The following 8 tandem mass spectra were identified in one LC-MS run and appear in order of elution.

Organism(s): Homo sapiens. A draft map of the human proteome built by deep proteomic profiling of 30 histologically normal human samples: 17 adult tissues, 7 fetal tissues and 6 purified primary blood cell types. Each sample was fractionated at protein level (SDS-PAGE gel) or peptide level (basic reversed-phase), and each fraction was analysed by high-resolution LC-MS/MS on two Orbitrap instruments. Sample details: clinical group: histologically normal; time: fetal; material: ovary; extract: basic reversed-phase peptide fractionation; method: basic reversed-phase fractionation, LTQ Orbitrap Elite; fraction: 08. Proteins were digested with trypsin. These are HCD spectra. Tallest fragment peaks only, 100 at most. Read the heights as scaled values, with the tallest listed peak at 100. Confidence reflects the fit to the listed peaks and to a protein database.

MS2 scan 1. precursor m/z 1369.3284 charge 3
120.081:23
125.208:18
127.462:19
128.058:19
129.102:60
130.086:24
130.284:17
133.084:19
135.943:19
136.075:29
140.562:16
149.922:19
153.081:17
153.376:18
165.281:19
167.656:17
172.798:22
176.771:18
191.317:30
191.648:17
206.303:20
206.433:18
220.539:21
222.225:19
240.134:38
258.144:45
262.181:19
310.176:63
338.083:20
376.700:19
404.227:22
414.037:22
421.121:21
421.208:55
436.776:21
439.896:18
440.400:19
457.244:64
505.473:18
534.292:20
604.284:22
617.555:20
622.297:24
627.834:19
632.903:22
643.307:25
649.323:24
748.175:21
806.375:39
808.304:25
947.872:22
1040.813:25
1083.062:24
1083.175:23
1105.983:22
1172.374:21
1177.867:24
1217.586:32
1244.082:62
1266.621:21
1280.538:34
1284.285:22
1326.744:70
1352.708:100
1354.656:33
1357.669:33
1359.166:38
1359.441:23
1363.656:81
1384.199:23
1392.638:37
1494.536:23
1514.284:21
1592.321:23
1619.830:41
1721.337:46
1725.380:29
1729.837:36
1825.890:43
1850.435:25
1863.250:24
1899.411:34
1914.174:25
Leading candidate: EKYIDQEELNKTKPIWTRNPDDITNEEYGEFYK (prob. 0.90)
Bond coverage: 10 of 32
Order taken from the database: E1-K2, Q6-K13, P14-D22, I23-E27, G29-E30, Y32-K33
Fragment ions: F immonium (120.08), y1-H2O (129.10), y1-NH3 (130.09), Y immonium (136.08), b2-H2O (240.13), b2 (258.14), y2 (310.18), b3 (421.21), y3 (457.24), b4 (534.29), y5 (643.31), b5 (649.32), y6 (806.38), y20²⁺ (1244.08), b22²⁺ (1357.67), precursor-NH3³⁺ (1363.66), y11 (1392.64), b13 (1619.83)

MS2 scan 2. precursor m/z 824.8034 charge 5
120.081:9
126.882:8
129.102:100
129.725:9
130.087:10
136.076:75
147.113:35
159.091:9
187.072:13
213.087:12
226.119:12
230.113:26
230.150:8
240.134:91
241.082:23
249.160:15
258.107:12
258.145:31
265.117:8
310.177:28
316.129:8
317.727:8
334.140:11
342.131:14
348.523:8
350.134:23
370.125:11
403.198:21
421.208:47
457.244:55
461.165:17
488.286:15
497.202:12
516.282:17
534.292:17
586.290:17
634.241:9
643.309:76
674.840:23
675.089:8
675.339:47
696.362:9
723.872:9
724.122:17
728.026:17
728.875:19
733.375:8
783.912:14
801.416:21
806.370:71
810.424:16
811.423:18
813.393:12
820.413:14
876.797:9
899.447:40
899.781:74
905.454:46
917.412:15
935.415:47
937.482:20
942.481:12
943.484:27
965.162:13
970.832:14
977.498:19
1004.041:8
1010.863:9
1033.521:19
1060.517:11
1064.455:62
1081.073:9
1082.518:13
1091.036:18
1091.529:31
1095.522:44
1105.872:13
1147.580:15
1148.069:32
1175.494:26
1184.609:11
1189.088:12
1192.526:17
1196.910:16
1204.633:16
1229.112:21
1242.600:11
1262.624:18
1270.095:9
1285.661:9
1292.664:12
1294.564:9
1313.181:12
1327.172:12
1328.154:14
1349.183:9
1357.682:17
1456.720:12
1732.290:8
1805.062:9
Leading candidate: EKYIDQEELNKTKPIWTRNPDDITQEEYGEFYK (prob. 0.90)
Bond coverage: 14 of 32
Order taken from the database: E1-K2, D5-K13, P14-D22, I23-T24
Fragment ions: F immonium (120.08), y1-H2O (129.10), y1-NH3 (130.09), Y immonium (136.08), y1 (147.11), W immonium (159.09), internal-GE (187.07), internal-PD (213.09), internal-TQ (230.11), a2 (230.15), b2-H2O (240.13), internal-QE (258.11), b2 (258.15), y2 (310.18), internal-GEF-H2O (316.13), internal-GEF (334.14), internal-EYG (350.13), b3-H2O (403.20), b3 (421.21), y3 (457.24), internal-YGEF (497.20), b4-H2O (516.28), b4 (534.29), y4 (586.29), y5 (643.31), b13-H2O²⁺ (801.42), y6 (806.37), b13²⁺ (810.42), b22³⁺ (905.45), y7-H2O (917.41), y7 (935.42), y8 (1064.46), y9-NH3 (1175.49), y9 (1192.53), b22²⁺ (1357.68)

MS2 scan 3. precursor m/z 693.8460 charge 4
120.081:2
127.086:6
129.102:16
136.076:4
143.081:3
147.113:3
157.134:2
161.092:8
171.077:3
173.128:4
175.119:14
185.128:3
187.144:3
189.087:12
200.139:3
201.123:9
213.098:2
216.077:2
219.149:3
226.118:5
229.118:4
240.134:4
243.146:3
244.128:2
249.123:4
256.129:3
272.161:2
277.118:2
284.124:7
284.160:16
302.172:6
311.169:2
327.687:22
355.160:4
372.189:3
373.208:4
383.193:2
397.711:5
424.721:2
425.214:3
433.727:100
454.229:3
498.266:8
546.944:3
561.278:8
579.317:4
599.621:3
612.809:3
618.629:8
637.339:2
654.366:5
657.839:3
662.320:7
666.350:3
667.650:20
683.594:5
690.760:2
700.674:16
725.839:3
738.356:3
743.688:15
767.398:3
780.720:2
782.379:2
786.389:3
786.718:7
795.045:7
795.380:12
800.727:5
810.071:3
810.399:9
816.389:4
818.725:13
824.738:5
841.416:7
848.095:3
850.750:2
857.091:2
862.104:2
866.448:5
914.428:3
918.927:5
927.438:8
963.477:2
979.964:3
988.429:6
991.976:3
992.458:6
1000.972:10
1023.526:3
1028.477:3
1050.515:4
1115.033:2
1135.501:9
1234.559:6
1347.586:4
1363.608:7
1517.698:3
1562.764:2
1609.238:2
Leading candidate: TSLAK[+43.0058]EVFGDTLNESRDPDRPPER (prob. 0.99)
Bond coverage: 14 of 23
Order taken from the database: T1-S2, T11-E14, S15-D17, P18-D19, P21-E23
Fragment ions: F immonium (120.08), internal-LA-CO (157.13), a2 (161.09), b2-H2O (171.08), internal-SL-CO (173.13), y1 (175.12), internal-LA (185.13), b2 (189.09), internal-SL (201.12), internal-EV (229.12), internal-AK[+43.0058] (243.15), internal-SLA (272.16), b3-H2O (284.16), b3 (302.17), y5²⁺ (327.69), internal-AK[+43.0058]E (372.19), b4 (373.21), y7-H2O²⁺ (424.72), y7-NH3²⁺ (425.21), y7²⁺ (433.73), y4 (498.27), y14³⁺ (561.28), y15³⁺ (599.62), y10²⁺ (612.81), y16³⁺ (618.63), y5-NH3 (637.34), y5 (654.37), y17³⁺ (667.65), y18³⁺ (700.67), y12-NH3²⁺ (725.84), y19³⁺ (743.69), y13-NH3²⁺ (782.38), y20³⁺ (800.73), y14²⁺ (841.42), y22³⁺ (862.10), y7 (866.45), y16-NH3²⁺ (918.93), y16²⁺ (927.44), y17-H2O²⁺ (991.98), y17-NH3²⁺ (992.46), y17²⁺ (1000.97), y18²⁺ (1050.52), y19²⁺ (1115.03), y13-H2O (1562.76)

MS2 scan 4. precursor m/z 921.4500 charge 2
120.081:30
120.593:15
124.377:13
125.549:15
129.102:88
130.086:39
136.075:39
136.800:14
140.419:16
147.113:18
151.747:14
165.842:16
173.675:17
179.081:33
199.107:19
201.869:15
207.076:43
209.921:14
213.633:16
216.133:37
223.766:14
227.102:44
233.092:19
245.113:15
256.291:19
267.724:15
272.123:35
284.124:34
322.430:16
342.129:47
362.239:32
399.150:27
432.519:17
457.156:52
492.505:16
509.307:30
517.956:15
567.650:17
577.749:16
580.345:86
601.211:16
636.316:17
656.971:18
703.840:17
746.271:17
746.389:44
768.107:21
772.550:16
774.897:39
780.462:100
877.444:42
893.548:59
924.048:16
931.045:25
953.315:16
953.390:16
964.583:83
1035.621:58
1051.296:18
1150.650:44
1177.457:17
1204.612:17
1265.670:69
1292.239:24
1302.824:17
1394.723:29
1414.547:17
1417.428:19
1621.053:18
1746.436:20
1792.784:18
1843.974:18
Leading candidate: [+43.0058]-YSGPEDDAAISLAFSKK (prob. 0.99)
Bond coverage: 14 of 16
Order taken from the database: S11-L12, S15-K16
Fragment ions: F immonium (120.08), y1-H2O (129.10), y1-NH3 (130.09), Y immonium (136.08), y1 (147.11), a1 (179.08), internal-PE-CO (199.11), b1 (207.08), internal-SK (216.13), internal-PE (227.10), internal-GPE (284.12), internal-PED (342.13), y3 (362.24), internal-GPED (399.15), internal-PEDD (457.16), y4 (509.31), y5 (580.35), y14²⁺ (746.39), y15²⁺ (774.90), y7 (780.46), y8 (893.55), y9 (964.58), y10 (1035.62), y11 (1150.65), y12 (1265.67), y13 (1394.72)

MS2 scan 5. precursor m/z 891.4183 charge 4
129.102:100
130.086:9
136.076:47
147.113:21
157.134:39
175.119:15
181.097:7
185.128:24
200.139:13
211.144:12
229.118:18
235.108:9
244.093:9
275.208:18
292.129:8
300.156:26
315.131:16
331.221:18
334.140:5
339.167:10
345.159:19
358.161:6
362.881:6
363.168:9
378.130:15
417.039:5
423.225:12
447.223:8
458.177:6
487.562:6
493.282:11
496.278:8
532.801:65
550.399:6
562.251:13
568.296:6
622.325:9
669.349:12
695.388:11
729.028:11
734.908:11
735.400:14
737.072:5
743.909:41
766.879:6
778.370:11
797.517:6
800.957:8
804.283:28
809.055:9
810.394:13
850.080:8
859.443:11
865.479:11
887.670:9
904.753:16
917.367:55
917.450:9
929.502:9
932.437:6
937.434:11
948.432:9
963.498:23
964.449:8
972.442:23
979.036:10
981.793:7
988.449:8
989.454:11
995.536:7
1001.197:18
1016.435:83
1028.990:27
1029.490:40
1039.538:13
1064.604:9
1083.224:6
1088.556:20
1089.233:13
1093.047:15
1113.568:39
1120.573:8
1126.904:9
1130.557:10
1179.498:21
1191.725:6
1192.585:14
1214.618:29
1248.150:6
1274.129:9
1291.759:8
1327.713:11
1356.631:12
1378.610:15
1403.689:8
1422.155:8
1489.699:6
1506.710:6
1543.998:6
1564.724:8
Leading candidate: [+42.0106]-MDDREDLVYQAKLAEQAERYDEMVESMKK (prob. 0.90)
Bond coverage: 12 of 28
Order taken from the database: D2-D6, Q10-A11, A14-V24, S26-M27
Fragment ions: y1-H2O (129.10), y1-NH3 (130.09), Y immonium (136.08), y1 (147.11), y2 (275.21), internal-EDL (358.16), internal-YQA (363.17), y4 (493.28), y5 (622.33), y18³⁺ (729.03), b6 (804.28), b13²⁺ (810.39), b7 (917.37), y8-NH3 (964.45), y16²⁺ (972.44), a8 (988.45), b8 (1016.44), y17²⁺ (1028.99), y17²⁺ iso1 (1029.49), y18²⁺ (1093.05), y28³⁺ (1130.56), b9 (1179.50), y20²⁺ (1192.59), y21²⁺ (1274.13), b11 (1378.61), b12 (1506.71)

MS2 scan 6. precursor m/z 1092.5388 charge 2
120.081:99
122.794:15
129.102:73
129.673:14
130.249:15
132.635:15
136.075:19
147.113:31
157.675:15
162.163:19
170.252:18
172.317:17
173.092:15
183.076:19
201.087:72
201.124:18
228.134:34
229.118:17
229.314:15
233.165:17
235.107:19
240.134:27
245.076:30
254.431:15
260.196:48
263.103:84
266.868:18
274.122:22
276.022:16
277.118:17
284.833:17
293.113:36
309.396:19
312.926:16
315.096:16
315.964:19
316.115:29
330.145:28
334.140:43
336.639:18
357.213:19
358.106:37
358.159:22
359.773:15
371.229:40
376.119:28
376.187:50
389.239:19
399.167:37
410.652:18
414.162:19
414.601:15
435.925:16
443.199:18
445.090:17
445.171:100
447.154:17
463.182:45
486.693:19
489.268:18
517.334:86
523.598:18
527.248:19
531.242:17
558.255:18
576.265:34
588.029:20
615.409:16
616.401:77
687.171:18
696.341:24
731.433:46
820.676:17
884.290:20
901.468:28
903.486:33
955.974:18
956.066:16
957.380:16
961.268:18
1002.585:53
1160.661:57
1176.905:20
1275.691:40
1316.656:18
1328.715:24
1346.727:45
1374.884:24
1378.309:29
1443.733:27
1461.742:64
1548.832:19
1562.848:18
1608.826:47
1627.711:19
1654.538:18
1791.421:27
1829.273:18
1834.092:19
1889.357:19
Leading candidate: EAFDLFDADGTGTIDVKELK (prob. 0.99)
Bond coverage: 14 of 19
Order taken from the database: E1-A2, F3-D4, G10-T11, G12-I14
Fragment ions: F immonium (120.08), y1-H2O (129.10), y1 (147.11), a2 (173.09), b2-H2O (183.08), b2 (201.09), internal-DL-CO (201.12), internal-DL (229.12), internal-FD-CO (235.11), y2 (260.20), internal-FD (263.10), b3-H2O (330.15), internal-AFD (334.14), internal-VKE (357.21), y3-H2O (371.23), internal-FDL (376.19), y3 (389.24), b4-H2O (445.17), b4 (463.18), y4 (517.33), b5-H2O (558.26), b5 (576.27), y5 (616.40), y6 (731.43), y9 (1002.59), y11 (1160.66), y12 (1275.69), y13-H2O (1328.72), y13 (1346.73), y14-H2O (1443.73), y14 (1461.74), y15 (1608.83)

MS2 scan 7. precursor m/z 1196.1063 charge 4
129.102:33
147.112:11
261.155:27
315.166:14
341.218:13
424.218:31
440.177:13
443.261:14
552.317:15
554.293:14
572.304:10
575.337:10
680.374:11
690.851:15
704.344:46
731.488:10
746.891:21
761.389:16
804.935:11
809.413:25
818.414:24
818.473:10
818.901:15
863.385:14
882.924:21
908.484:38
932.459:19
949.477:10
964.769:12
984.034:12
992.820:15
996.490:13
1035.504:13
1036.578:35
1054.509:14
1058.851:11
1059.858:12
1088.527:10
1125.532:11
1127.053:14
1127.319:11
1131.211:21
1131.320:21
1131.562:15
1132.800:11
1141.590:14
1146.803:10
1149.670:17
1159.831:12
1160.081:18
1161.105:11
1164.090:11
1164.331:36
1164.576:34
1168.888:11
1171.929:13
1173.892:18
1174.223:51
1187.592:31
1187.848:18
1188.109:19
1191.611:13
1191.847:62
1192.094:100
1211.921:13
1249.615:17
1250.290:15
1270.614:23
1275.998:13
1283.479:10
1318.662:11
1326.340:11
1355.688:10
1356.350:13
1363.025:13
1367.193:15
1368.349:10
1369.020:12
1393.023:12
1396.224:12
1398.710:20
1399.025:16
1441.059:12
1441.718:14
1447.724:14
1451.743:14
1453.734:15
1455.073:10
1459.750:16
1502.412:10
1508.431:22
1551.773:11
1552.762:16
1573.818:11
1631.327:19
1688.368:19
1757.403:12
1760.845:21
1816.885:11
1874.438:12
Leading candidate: KGEKEQQEAIEHIDEVQNEIDRLNEQASEEILKVEQKYNK (prob. 0.99)
Bond coverage: 25 of 39
Order taken from the database: G2-E3, E8-I10, N18-N24, E25-A27, S28-E30
Fragment ions: y1-H2O (129.10), y1 (147.11), y2 (261.16), b3 (315.17), y3 (424.22), b4 (443.26), y4 (552.32), b5-H2O (554.29), b5 (572.30), y9²⁺ (575.34), y5 (680.37), b12²⁺ (704.34), y6 (809.41), b14²⁺ (818.41), b15²⁺ (882.92), y7 (908.48), b16²⁺ (932.46), b24³⁺ (949.48), b17²⁺ (996.49), y8 (1036.58), b27³⁺ (1058.85), b10 (1141.59), y9 (1149.67), b30³⁺ (1173.89), b30³⁺ iso1 (1174.22), precursor-H2O⁴⁺ (1191.61), precursor-NH3⁴⁺ (1191.85), precursor-NH3⁴⁺ iso1 (1192.09), b11 (1270.61), y33³⁺ (1318.66), y24²⁺ (1459.75), y39³⁺ (1551.77), y26²⁺ (1573.82), y27²⁺ (1631.33), b31²⁺ (1816.89)

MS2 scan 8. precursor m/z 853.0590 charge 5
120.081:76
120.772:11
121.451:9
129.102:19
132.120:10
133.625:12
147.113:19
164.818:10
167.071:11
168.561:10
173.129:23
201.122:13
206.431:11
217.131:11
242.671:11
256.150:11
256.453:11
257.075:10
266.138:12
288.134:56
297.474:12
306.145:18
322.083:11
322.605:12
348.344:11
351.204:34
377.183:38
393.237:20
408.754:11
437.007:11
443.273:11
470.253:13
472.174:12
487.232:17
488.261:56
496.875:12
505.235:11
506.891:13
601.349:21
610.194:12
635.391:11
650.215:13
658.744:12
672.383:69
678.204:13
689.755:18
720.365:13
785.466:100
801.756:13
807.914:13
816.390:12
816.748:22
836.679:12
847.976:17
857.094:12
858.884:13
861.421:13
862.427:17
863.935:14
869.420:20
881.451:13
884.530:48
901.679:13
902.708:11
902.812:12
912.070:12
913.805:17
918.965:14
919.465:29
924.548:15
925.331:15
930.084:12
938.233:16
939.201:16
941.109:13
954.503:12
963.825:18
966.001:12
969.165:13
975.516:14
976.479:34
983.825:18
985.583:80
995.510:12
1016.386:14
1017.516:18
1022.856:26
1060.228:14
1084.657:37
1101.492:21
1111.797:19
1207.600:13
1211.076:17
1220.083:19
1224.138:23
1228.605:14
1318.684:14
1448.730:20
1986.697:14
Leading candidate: GTFAQLSELHC[+57.0215]DKLHVDPENFKLLGNVLVTVLAIHFGK with an M+1 precursor (prob. 0.85); alternatively other (prob. 0.15)
Bond coverage: 16 of 37
Order taken from the database: G1-F3, L6-H15, P18-F21, K22-L28, F36-G37
Fragment ions: F immonium (120.08), y1-H2O (129.10), y1 (147.11), y5³⁺ (201.12), b3-H2O (288.13), b3 (306.15), y3 (351.20), b4 (377.18), y7²⁺ (393.24), y4-H2O (470.25), b5-H2O (487.23), y4 (488.26), b5 (505.24), y5 (601.35), y6 (672.38), y7 (785.47), b8-H2O (816.39), b15²⁺ (869.42), y8 (884.53), b16²⁺ (918.97), b16²⁺ iso1 (919.47), b17²⁺ (976.48), y9 (985.58), y10 (1084.66), b21-H2O²⁺ (1211.08), b21²⁺ (1220.08)